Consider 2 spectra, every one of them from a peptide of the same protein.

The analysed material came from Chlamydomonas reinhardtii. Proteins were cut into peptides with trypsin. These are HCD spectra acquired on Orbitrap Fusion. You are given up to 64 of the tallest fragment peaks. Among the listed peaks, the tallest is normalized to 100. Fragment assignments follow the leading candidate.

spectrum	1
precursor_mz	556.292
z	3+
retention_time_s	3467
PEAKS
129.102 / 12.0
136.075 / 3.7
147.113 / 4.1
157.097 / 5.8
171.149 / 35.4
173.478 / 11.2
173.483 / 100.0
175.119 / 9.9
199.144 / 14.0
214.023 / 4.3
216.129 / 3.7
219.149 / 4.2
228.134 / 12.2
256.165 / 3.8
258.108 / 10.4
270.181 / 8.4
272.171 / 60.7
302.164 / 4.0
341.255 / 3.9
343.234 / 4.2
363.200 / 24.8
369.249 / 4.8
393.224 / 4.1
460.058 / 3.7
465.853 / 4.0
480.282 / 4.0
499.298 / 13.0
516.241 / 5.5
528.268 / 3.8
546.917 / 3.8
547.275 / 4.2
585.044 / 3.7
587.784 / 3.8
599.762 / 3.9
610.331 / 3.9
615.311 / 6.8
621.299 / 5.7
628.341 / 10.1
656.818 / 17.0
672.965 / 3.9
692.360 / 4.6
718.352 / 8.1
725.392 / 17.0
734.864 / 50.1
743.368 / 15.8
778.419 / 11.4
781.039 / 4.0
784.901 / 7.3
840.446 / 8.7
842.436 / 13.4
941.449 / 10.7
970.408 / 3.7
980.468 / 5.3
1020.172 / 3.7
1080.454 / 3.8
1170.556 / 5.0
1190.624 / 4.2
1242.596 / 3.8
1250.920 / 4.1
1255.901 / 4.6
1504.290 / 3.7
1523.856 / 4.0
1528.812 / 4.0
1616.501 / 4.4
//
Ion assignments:
mz,ion
129.102,y1-H2O
147.113,y1
171.149,a2
199.144,b2
228.134,int. GVA
256.165,b3
258.108,int. AAD
343.234,y3
528.268,y9++
621.299,y11++
656.818,y12++
718.352,y6
734.864,y14++
1170.556,y10
Candidates, best first:
1) VVGVAADLSHC[Carbamidomethyl]NTPVK [99%]

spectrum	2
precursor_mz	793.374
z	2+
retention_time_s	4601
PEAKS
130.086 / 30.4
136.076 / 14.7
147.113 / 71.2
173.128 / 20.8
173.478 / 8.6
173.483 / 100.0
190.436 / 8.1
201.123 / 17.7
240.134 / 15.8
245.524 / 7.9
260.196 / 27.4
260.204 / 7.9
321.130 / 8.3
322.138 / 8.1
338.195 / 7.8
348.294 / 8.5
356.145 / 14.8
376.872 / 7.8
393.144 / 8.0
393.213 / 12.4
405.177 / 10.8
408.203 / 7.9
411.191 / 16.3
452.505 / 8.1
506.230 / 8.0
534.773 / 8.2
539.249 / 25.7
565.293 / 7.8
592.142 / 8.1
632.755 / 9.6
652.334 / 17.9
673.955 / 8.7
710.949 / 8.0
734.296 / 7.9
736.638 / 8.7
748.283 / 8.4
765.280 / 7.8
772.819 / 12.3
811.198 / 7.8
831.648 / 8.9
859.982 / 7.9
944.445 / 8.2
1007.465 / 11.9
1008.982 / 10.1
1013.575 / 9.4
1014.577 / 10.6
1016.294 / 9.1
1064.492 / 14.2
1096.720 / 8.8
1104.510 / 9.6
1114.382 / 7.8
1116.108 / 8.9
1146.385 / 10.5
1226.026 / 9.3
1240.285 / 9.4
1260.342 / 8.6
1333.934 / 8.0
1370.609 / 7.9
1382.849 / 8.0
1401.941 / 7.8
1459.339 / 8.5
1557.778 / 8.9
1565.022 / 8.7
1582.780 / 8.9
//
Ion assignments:
mz,ion
130.086,y1-NH3
136.076,imm. Y
147.113,y1
173.128,a2
201.123,b2
240.134,b3-H2O
260.196,y2
322.138,int. TGY
356.145,int. PEE
393.144,int. LGAC[Trioxidation]
411.191,y3
539.249,y5
652.334,y6
1007.465,y9
1064.492,y10
1104.510,b11
Candidates, best first:
1) VTGYTGPEELGAC[Trioxidation]LK [90%]

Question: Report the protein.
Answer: malate dehydrogenase (MDH2, P93106).

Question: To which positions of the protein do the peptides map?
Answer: VVGVAADLSHCNTPVK (73-88), VTGYTGPEELGACLK (89-103).

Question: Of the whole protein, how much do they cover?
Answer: The peptides cover 31 of the 355 residues, i.e. 9%.